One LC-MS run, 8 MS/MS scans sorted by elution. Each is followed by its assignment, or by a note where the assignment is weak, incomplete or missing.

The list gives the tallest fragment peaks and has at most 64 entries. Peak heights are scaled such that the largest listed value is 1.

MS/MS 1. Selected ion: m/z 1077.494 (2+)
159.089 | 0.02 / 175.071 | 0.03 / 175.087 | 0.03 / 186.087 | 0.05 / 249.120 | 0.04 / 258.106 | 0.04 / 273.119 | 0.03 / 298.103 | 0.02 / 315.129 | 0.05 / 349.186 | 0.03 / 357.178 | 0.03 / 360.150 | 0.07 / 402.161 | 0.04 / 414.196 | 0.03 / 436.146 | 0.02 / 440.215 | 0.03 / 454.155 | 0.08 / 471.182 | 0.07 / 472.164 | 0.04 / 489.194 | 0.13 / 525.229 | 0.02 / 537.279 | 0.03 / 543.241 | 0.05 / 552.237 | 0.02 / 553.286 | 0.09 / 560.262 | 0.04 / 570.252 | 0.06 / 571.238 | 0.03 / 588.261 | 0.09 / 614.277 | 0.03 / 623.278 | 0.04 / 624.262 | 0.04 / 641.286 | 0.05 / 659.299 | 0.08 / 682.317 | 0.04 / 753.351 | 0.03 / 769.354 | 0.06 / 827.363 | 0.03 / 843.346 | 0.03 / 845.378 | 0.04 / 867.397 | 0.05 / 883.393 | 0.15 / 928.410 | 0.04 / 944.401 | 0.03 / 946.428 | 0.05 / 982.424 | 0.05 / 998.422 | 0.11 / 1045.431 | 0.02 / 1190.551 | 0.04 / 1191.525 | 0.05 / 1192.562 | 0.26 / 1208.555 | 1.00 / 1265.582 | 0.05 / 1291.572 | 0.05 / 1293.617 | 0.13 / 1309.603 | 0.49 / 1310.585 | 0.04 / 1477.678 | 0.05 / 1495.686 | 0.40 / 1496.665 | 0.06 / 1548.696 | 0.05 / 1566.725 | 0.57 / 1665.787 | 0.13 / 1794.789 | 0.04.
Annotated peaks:
  1208.555 y10
  1566.725 y13
  1309.603 y11
  1495.686 y12
  883.393 y7
  489.194 b5
  1665.787 y14
  998.422 y8
  588.261 b6
  659.299 b7
  360.150 b4
  471.182 b5-H2O
  769.354 y6
  570.252 b6-H2O
  1548.696 y13-H2O
  1477.678 y12-H2O
  315.129 int. GQE
  946.428 b9
  641.286 b7-H2O
  186.087 int. GQ
  1191.525 y10-NH3
  1190.551 y10-H2O
  845.378 b8
  928.410 b9-H2O
  682.317 y5
  258.106 int. QE
  402.161 int. SGQE
  472.164 b5-NH3
  175.071 b2
  414.196 int. GQEV
  440.215 int. PIDN
  273.119 int. SGQ
  827.363 b8-H2O
  571.238 b6-NH3
  349.186 y2
  357.178 int. QEV
  159.089 immonium W
Top candidate: SSGQEVAWTPIDNSEGFW(+15.99)K 75%

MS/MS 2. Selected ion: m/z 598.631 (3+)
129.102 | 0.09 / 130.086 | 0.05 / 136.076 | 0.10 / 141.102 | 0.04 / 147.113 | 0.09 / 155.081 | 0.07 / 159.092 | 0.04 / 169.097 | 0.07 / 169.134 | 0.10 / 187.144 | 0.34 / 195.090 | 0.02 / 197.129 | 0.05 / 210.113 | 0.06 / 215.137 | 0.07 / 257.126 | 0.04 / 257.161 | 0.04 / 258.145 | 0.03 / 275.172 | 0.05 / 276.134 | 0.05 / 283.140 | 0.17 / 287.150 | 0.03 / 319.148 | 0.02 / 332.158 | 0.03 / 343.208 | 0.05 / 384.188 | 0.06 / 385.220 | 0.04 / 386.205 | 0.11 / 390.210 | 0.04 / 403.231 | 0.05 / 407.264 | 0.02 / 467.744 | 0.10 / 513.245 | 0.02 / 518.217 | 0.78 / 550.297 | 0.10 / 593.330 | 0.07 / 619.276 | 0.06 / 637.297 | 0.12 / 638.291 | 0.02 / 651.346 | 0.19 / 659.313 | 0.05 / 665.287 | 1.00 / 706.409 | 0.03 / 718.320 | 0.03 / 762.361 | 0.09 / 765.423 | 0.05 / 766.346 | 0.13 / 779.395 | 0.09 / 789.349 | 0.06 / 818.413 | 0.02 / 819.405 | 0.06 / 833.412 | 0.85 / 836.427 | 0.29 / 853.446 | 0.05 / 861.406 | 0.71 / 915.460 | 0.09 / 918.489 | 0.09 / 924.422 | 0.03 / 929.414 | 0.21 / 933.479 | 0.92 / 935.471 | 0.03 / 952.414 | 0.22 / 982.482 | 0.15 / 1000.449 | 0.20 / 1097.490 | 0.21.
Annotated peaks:
  665.287 b5
  933.479 y8
  833.412 a7
  518.217 b4
  861.406 b7
  836.427 y7
  651.346 y5
  283.140 int. PGQ
  386.205 y3-NH3
  169.134 int. PV-CO
  550.297 y4
  147.113 y1
  129.102 y1-H2O
  915.460 y8-H2O
  155.081 int. PG
  384.188 int. PGQT
  819.405 y7-NH3
  130.086 y1-NH3
  197.129 int. PV
  659.313 int. PGQTFQ
  276.134 int. FQ
  403.231 y3
  275.172 y2
  257.161 y2-H2O
  257.126 int. QQ
  385.220 y3-H2O
  390.210 y6++
  258.145 y2-NH3
  818.413 y7-H2O
Top candidate: C(+39.99)AFRFPVPGQTFQQK 70%

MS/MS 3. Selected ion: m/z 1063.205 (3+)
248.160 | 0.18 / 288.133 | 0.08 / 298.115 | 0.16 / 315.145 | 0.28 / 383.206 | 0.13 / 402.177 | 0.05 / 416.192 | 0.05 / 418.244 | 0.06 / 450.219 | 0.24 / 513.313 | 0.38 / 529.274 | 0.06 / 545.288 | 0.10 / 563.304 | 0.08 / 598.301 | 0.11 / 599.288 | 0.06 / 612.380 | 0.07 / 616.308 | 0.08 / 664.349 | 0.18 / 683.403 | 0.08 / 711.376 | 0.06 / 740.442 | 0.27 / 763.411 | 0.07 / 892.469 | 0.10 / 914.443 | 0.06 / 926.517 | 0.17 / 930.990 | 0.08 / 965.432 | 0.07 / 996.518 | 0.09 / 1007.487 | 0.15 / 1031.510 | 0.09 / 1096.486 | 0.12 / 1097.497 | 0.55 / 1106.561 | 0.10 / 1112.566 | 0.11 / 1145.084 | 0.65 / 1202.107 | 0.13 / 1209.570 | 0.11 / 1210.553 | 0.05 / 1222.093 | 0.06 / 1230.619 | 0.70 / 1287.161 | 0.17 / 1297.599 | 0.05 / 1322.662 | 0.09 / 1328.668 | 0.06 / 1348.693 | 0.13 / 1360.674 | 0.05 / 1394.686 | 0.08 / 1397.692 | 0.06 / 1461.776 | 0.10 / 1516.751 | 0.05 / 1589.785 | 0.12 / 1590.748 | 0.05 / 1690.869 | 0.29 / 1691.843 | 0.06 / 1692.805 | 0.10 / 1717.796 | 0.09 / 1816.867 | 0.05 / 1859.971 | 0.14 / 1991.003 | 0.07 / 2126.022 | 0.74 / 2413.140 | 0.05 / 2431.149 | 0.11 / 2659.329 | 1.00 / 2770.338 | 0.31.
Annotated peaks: none
Top candidate: unidentified

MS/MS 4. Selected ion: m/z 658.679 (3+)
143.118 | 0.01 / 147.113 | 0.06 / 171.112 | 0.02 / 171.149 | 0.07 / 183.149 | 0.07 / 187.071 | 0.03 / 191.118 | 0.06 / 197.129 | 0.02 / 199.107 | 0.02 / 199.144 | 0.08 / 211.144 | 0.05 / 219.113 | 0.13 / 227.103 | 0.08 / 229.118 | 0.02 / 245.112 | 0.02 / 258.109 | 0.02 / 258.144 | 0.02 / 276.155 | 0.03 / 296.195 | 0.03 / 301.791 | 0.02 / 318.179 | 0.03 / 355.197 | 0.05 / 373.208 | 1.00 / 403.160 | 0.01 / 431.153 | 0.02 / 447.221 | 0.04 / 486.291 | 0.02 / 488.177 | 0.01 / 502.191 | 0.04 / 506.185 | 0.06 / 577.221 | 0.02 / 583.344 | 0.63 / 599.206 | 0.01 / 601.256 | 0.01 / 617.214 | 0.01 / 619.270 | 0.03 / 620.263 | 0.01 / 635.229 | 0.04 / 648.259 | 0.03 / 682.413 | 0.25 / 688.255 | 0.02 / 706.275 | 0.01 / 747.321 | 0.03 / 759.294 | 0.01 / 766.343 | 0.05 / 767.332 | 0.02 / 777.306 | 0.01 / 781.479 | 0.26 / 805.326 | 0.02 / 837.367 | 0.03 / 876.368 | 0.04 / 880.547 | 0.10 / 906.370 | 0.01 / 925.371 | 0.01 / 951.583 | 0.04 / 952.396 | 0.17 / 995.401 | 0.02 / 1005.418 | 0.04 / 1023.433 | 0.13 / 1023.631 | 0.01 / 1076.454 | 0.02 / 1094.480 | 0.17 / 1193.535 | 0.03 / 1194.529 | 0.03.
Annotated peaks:
  373.208 y3
  583.344 y5
  781.479 y7
  682.413 y6
  952.396 b9
  1094.480 b11
  1023.433 b10
  219.113 b2
  880.547 y8
  227.103 int. PE
  199.144 int. VV
  171.149 int. VV-CO
  183.149 int. PI-CO
  147.113 y1
  191.118 a2
  355.197 y3-H2O
  766.343 b7
  211.144 int. PI
  951.583 y9
  447.221 b4
  1005.418 b10-H2O
  1194.529 b12 M+1
  1193.535 b12
  619.270 b6
  296.195 int. VVP
  276.155 y2
  187.071 int. AD
  318.179 b3
  837.367 b8
  486.291 y4
  199.107 int. PE-CO
  1076.454 b11-H2O
  258.144 y2-H2O
  229.118 int. VE
  197.129 int. VP
  171.112 int. AV
  258.109 int. ADA
  601.256 b6-H2O
  143.118 int. AV-CO
Top candidate: FAVEN(+0.98)GFADAAVVVPIPEK 95%
Calculated monoisotopic mass: 1973.0146 Da; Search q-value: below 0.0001

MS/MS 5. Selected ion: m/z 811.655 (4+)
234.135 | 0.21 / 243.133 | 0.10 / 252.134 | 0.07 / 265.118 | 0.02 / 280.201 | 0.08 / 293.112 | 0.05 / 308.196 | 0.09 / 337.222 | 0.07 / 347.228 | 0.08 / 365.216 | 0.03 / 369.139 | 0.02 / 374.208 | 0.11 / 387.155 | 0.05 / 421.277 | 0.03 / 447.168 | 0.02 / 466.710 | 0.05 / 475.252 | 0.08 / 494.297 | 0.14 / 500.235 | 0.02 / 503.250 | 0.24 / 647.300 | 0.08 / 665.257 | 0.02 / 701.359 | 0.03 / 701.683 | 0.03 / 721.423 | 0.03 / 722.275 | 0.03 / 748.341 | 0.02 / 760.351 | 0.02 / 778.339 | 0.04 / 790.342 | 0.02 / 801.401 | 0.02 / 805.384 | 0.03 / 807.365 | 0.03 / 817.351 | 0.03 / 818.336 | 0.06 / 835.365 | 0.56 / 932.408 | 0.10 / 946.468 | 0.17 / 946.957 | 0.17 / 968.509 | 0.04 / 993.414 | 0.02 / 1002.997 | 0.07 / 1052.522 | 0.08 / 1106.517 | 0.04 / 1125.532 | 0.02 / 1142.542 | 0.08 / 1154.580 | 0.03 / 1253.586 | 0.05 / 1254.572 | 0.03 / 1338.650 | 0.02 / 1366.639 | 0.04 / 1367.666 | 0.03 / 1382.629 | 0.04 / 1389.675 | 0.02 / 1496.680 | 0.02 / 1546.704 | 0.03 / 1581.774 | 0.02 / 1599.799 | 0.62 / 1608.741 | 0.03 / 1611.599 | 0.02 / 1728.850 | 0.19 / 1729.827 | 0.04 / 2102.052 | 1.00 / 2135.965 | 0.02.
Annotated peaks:
  2102.052 y18
  1599.799 y14
  835.365 b7
  503.250 int. PLYE
  1728.850 y15
  946.468 y16++
  494.297 y4
  374.208 int. PLY
  243.133 b2
  932.408 b8
  308.196 int. PPI
  347.228 y3
  647.300 b5
  1142.542 b10
  252.134 int. GPP
  1002.997 y17++
  818.336 b7-NH3
  293.112 int. YE
  1253.586 b22-NH3++
  1366.639 b24-H2O++
  778.339 b6
  807.365 a7
  817.351 b7-H2O
  421.277 int. PIPL
  365.216 int. GPPI
  701.359 y18+++
  721.423 y6
  265.118 int. YE-CO
  500.235 b4
  1125.532 b10-NH3
  1389.675 y12
Top candidate: IEEQFMGPPIPLYEPLEDGRND(-18.01)NIFISK 45%; alternatively IEEQFMGPPIPLYEPLED(-18.01)GRNDNIFISK 40%

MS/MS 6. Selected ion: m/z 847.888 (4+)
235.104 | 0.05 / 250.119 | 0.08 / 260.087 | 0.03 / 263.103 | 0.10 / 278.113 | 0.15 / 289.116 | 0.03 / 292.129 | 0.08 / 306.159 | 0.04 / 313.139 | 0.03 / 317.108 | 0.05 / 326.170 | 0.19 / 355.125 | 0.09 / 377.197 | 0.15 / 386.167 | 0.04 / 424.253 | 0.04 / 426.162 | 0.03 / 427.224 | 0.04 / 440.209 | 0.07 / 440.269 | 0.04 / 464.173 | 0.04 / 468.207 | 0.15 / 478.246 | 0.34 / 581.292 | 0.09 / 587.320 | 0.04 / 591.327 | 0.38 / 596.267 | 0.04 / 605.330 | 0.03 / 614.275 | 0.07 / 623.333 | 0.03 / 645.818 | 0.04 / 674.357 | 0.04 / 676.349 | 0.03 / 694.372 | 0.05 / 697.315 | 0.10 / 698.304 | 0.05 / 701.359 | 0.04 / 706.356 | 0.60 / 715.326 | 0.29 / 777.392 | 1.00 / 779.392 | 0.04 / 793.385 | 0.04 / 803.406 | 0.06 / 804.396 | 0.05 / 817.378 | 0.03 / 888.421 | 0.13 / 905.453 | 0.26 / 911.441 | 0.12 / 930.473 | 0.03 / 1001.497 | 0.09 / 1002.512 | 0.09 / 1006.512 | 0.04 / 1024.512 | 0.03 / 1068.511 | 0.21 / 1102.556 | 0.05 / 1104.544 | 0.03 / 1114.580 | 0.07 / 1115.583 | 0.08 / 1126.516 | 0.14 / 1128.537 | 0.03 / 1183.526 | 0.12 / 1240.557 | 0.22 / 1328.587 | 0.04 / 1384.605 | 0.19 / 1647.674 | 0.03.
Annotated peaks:
  777.392 y7
  706.356 y6
  591.327 y5
  478.246 y4
  715.326 b7
  905.453 y8
  1240.557 y11
  1068.511 y9
  1384.605 y13
  326.170 int. PLD
  278.113 int. NY
  377.197 y3
  888.421 y8-NH3
  1183.526 y10
  263.103 int. FD
  697.315 b7-H2O
  250.119 int. NY-CO
  292.129 int. YQ
  614.275 b6
  698.304 b7-NH3
  317.108 int. GSGD
  1328.587 y23-NH3++
  386.167 b4
  306.159 y2
  596.267 b6-H2O
  289.116 b3
  260.087 int. SGD
Top candidate: SSNPLDTP(+15.99)VINYNYFDFGSGDYQADLTAMR picked at isotope +1 90%
Calculated monoisotopic mass: 3386.5038 Da

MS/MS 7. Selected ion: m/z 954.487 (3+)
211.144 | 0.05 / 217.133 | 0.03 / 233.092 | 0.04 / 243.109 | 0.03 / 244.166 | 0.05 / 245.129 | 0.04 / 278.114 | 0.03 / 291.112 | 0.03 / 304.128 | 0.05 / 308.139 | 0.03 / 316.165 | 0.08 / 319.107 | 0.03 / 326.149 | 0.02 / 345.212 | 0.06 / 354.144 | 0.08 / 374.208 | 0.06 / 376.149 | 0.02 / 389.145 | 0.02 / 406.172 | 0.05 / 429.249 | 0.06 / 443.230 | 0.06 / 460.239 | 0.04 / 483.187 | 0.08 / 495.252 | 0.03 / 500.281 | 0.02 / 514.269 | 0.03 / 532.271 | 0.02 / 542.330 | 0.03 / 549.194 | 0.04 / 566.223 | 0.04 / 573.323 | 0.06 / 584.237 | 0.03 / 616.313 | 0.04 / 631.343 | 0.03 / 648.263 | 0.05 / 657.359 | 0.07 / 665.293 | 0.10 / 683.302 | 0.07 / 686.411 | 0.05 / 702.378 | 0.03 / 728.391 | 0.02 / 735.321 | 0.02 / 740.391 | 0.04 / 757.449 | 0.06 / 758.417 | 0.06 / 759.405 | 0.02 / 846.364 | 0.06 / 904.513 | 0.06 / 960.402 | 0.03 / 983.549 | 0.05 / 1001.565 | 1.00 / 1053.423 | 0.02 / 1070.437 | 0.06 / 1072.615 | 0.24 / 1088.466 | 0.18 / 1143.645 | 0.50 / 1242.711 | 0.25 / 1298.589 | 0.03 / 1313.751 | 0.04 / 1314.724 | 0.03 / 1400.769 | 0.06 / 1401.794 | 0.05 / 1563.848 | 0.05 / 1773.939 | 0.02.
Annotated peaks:
  1001.565 y9
  1143.645 y11
  1242.711 y12
  1072.615 y10
  1088.466 b8
  665.293 b5-H2O
  354.144 b2
  316.165 int. APF
  483.187 b3
  683.302 b5
  657.359 int. PFALLD
  573.323 y5
  757.449 y7
  1400.769 y14
  1070.437 b8-H2O
  429.249 int. PFAL
  345.212 y3
  374.208 int. PIY
  846.364 b6
  904.513 y8
  211.144 int. PI
  406.172 int. YNQ
  244.166 y2
  1563.848 y15
  983.549 y9-H2O
  686.411 y6
  1313.751 y13
  245.129 int. PF
  460.239 y4
  566.223 b4-H2O
  1298.589 b10
  243.109 int. NQ
  542.330 int. PFALL
  217.133 int. PF-CO
  584.237 b4
  278.114 int. YN
  960.402 b7
  631.343 int. PIYSAV
  326.149 a2
Top candidate: W(+3.99)YETVYNQPIYSAVAAPFALLDTPK 90%
Calculated monoisotopic mass: 2860.4323 Da; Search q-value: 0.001

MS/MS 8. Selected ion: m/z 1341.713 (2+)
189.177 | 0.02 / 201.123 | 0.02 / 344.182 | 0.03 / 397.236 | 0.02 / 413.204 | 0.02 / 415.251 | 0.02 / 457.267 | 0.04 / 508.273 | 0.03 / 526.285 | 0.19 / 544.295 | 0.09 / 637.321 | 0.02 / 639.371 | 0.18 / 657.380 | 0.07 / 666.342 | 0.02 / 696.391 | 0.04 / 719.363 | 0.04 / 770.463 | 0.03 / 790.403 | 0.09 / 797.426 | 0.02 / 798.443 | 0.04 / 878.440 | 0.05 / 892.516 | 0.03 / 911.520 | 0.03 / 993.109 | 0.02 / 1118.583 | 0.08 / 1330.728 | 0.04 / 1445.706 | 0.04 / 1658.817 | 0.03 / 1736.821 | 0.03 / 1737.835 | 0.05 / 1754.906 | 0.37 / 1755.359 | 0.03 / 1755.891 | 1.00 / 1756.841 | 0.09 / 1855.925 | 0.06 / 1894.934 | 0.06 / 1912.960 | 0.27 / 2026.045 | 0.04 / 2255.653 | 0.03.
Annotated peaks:
  1754.906 y16
  1912.960 y18
  526.285 b5-H2O
  639.371 b6-H2O
  790.403 y7
  544.295 b5
  1118.583 y10
  657.380 b6
  1855.925 y17
  1894.934 y18-H2O
  1737.835 y16-NH3
  2026.045 y19
  1330.728 y12
  457.267 int. IITE
  719.363 y6
  344.182 int. ITE
  770.463 b7
  415.251 b4
  637.321 int. PPDDVI
  201.123 b2
Top candidate: SIITELLGTPPDDVINTIASENTLR 90%
Calculated monoisotopic mass: 2681.4123 Da; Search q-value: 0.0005; Peptide ends: one end was not made by the enzyme

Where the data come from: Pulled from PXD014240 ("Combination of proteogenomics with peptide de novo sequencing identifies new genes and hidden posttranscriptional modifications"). Origin (species): Sordaria macrospora. Mycelium ground in liquid nitrogen, buffer extraction, ethanol precipitation, trypsin or GluC digestion; fractionated peptides on Ultimate 3000 nanoLC with Q Exactive HF, or unfractionated on Orbitrap Fusion Lumos for label-free quantification and PRM; PEAKS searches. Recorded for this sample: strain: R19027 (wild type); genotype: wild type; genome: PRJNA391581; material: mycelium; time: 7 days; medium: BMM liquid medium; method: trypsin digestion, pH 8. The sample was digested using trypsin.